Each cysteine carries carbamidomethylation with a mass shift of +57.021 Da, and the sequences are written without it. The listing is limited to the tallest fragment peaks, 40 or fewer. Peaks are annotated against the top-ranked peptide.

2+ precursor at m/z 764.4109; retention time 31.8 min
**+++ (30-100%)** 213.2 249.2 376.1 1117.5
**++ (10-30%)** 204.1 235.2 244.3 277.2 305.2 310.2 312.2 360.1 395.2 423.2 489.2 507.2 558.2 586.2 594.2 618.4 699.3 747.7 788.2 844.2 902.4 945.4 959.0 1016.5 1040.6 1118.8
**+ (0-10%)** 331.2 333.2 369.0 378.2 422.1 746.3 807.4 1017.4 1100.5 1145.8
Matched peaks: 360.1 = y(3) +QGR, 489.2 = y(4) +E, 618.4 = y(5) +E, 788.2 = y(7) +GI, 902.4 = y(8) +N, 1016.5 = y(9) +N, 1117.5 = y(10) +T, 213.2 = b(2) +IV, 312.2 = b(3) +V, 1100.5 = y(10)-NH3, 1017.4 = y(9) isotope
Proposed peptides:
1. IVVVTNNGIEEQGR | confident
Molecular formula: C64H110N20O23; Mass error: +1.3 ppm; Intensity explained: 38%; Cleavages seen: 9 of 13; Protein match: Uncharacterized ABC transporter ATP-binding protein YwjA (ywjA, P45861); Residues: 537-550; Neutral mass: 1526.807 Da; Order not fixed by the main ion series: I1-V2, G8-I9, Q12-R14

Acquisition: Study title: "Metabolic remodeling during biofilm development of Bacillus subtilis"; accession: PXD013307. Taxon: Bacillus subtilis subsp. subtilis NCIB 3610 = ATCC 6051 = DSM 10. Cell pellets lysed in 6 M guanidine HCl with heating, methanol precipitation, reduction/alkylation (TCEP/CAA) in urea, overnight trypsin digestion, Strata-X desalting; peptides analysed by nanoLC-MS/MS on Orbitrap instruments. The sample: strain: NCIB 3610; material: pellicle biofilm cells; time: 32 h. Protein digestion was performed with trypsin. For these spectra the fragmentation method was HCD. Fragment m/z values are accurate only to about 0.5.